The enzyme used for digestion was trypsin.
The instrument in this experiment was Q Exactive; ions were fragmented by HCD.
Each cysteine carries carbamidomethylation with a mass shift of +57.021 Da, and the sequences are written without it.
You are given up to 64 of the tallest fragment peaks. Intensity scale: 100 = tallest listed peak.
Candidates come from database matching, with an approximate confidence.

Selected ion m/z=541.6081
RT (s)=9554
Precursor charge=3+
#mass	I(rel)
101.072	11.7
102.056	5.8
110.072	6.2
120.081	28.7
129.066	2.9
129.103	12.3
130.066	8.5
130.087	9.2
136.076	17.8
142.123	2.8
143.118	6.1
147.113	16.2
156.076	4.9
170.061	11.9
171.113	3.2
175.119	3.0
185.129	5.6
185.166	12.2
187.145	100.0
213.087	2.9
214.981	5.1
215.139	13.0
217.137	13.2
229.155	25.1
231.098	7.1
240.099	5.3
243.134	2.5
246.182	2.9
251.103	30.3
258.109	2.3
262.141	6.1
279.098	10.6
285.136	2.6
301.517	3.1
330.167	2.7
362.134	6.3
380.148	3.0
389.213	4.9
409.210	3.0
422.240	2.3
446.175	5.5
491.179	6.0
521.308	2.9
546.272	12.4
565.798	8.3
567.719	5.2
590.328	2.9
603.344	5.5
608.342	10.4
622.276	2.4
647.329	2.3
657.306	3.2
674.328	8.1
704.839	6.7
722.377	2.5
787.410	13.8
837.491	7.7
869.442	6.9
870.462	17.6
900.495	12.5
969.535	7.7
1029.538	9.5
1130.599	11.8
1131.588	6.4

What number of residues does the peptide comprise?
A total of 13 residues.

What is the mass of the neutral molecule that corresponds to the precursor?
1621.802 Da, obtained as 3 × (m/z − 1.00728).

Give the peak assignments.
a2 = 187.145 | DY-CO internal = 251.103 | F immonium = 120.081 | Y immonium = 136.076 | y1 = 147.113 | y6 = 787.410 | b2 = 215.139 | y7 = 900.495 | y4 = 546.272 | y1-H2O = 129.103 | Q immonium = 101.072 | DY internal = 279.098 | y8 = 1029.538 | y1-NH3 = 130.087 | y9²⁺ = 565.798 | y5 = 674.328 | TE internal = 231.098 | y11²⁺ = 704.839 | DYT-H2O internal = 362.134 | H immonium = 110.072 | y2 = 262.141 | E immonium = 102.056 | y5-NH3 = 657.306 | y3 = 409.210 | DYT internal = 380.148 | TE-H2O internal = 213.087 | b3 = 330.167 | HF internal = 285.136 | EL internal = 243.134 | y10²⁺ = 647.329

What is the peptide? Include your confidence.
TIDYTELLQHFDK (prob. 99%)

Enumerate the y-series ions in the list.
y1, y2, y3, y4, y5, y6, y7, y8, y9, y10 and y11.